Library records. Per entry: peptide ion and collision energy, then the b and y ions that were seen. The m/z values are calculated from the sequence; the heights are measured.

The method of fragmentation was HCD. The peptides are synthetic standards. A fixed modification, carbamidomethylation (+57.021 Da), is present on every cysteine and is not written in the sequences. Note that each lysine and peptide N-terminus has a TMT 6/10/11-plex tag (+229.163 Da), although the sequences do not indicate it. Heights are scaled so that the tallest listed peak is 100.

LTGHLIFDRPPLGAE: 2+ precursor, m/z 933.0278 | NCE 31
- 343.254 = 58 "b1"
- 444.302 = 31 "b2"
- 486.256 = 6 "y5"
- 501.323 = 25 "b3"
- 563.827 = 2 "b8++"
- 583.309 = 68 "y6"
- 638.382 = 46 "b4"
- 641.877 = 33 "b9++"
- 682.870 = 2 "y12++"
- 690.404 = 5 "b10++"
- 739.410 = 100 "y7"
- 751.466 = 45 "b5"
- 761.904 = 8 "y14++"
- 795.472 = 19 "b12++"
- 823.983 = 14 "b13++"
- 854.437 = 21 "y8"
- 859.501 = 34 "b14++"
- 864.550 = 35 "b6"
- 1001.505 = 37 "y9"
- 1011.619 = 10 "b7"
- 1114.589 = 40 "y10"
- 1126.646 = 43 "b8"
- 1227.673 = 20 "y11"
- 1282.747 = 10 "b9"
- 1364.732 = 9 "y12"
- 1421.754 = 12 "y13"
- 1522.801 = 14 "y14"

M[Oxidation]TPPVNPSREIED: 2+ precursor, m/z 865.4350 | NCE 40
- 134.045 = 3 "y1"
- 263.087 = 3 "y2"
- 377.206 = 39 "b1"
- 478.253 = 20 "b2"
- 626.812 = 20 "y11++"
- 661.315 = 8 "y5"
- 771.427 = 8 "b5"
- 845.400 = 35 "y7"
- 885.470 = 9 "b6"
- 959.443 = 16 "y8"
- 1058.511 = 5 "y9"
- 1155.564 = 22 "y10"
- 1252.617 = 100 "y11"
- 1353.664 = 13 "y12"

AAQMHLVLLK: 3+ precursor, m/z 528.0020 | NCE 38
- 301.207 = 2 "b1"
- 372.244 = 6 "b2"
- 376.276 = 36 "y1"
- 384.705 = 100 "b5++"
- 441.247 = 33 "b6++"
- 476.331 = 2 "y6++"
- 489.360 = 40 "y2"
- 490.781 = 13 "b7++"
- 500.303 = 42 "b3"
- 547.323 = 3 "b8++"
- 602.444 = 49 "y3"
- 631.344 = 74 "b4"
- 701.512 = 40 "y4"
- 768.402 = 9 "b5"
- 814.596 = 12 "y5"
- 951.655 = 1 "y6"

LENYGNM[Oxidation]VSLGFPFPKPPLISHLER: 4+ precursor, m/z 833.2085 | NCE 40
- 175.119 = 20 "y1"
- 304.162 = 2 "y2"
- 343.254 = 12 "b1"
- 417.246 = 2 "y3"
- 472.297 = 16 "b2"
- 482.782 = 4 "y8++"
- 505.978 = 1 "y11+++"
- 531.309 = 8 "y9++"
- 554.305 = 5 "y4"
- 586.340 = 48 "b3"
- 587.352 = 12 "y13+++"
- 641.337 = 9 "y5"
- 709.938 = 6 "y10++"
- 749.403 = 29 "b4"
- 754.421 = 7 "y6"
- 758.464 = 100 "y11++"
- 806.425 = 37 "b5"
- 831.998 = 16 "y12++"
- 867.505 = 3 "y7"
- 880.525 = 50 "y13++"
- 920.468 = 75 "b6"
- 954.059 = 6 "y14++"
- 964.557 = 16 "y8"
- 982.570 = 10 "y15++"
- 1039.112 = 4 "y16++"
- 1061.610 = 89 "y9"
- 1067.503 = 21 "b7"
- 1082.628 = 8 "y17++"
- 1132.162 = 1 "y18++"
- 1166.571 = 4 "b8"
- 1253.603 = 3 "b9"
- 1418.868 = 4 "y10"
- 1423.709 = 1 "b11"
- 1515.921 = 18 "y11"
- 1662.989 = 4 "y12"
- 1760.042 = 3 "y13"

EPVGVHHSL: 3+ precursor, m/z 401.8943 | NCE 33
- 110.071 = 30 "imm. H"
- 132.102 = 5 "y1"
- 219.134 = 5 "y2"
- 247.130 = 6 "y4++"
- 296.664 = 1 "y5++"
- 325.174 = 2 "y6++"
- 356.193 = 20 "y3"
- 359.213 = 100 "b1"
- 424.745 = 3 "b6++"
- 456.266 = 49 "b2"
- 493.252 = 10 "y4"
- 536.790 = 2 "b8++"
- 555.334 = 6 "b3"
- 592.320 = 1 "y5"
- 612.355 = 19 "b4"
- 649.342 = 11 "y6"
- 711.424 = 9 "b5"
- 848.483 = 5 "b6"

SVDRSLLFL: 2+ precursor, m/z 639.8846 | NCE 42
- 132.102 = 17 "y1"
- 279.170 = 75 "y2"
- 317.202 = 35 "b1"
- 344.203 = 75 "b4++"
- 387.719 = 60 "b5++"
- 416.271 = 40 "b2"
- 444.261 = 52 "b6++"
- 500.803 = 56 "b7++"
- 531.298 = 100 "b3"
- 574.337 = 25 "b8++"
- 748.472 = 57 "y6"
- 774.431 = 5 "b5"
- 863.499 = 6 "y7"
- 887.515 = 10 "b6"
- 962.567 = 13 "y8"
- 1000.599 = 10 "b7"